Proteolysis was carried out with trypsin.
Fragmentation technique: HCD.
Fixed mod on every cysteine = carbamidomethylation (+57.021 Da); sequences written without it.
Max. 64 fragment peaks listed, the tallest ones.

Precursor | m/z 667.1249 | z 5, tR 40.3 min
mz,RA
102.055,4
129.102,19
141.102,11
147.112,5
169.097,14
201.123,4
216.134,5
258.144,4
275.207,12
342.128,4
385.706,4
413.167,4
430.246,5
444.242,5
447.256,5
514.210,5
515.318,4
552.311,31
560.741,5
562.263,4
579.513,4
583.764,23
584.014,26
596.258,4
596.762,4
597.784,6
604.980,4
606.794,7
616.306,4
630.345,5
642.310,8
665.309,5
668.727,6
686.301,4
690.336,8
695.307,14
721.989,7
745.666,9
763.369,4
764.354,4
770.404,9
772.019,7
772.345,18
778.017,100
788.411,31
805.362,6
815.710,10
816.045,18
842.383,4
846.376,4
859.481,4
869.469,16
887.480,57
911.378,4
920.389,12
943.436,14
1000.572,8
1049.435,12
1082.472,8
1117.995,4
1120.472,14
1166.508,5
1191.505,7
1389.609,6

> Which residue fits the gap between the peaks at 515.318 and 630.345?
The interval measures 115.027 and matches aspartate (D), residue mass 115.027.

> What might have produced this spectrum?
SKVTVDTGVIPASEEKAETPTAAEDDNEGDKK
Assignment confidence: very strong

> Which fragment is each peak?
102.055 = E immonium; 129.102 = y1-H2O; 141.102 = PA-CO internal; 147.112 = y1; 169.097 = PA internal; 201.123 = VT internal; 216.134 = b2; 258.144 = EK internal; 275.207 = y2; 385.706 = b8-H2O++; 444.242 = b9++; 447.256 = y4; 514.210 = PASEE internal; 515.318 = b5; 560.741 = y10++; 596.258 = y11++; 596.762 = y11++ 13C; 630.345 = b6; 642.310 = PASEEK internal; 686.301 = y13-H2O++; 690.336 = y6; 695.307 = y13++; 721.989 = y20+++; 745.666 = y21+++; 770.404 = b8-H2O; 778.017 = y22+++; 788.411 = b8; 805.362 = y7; 815.710 = y23+++; 816.045 = y23+++ 13C; 859.481 = a9; 869.469 = b9-H2O; 887.480 = b9; 920.389 = y8; 1000.572 = b10; 1049.435 = y9; 1082.472 = y20++; 1117.995 = y21++; 1120.472 = y10; 1166.508 = y22++; 1191.505 = y11; 1389.609 = y13

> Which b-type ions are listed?
b2, b5, b6, b8, b9 and b10.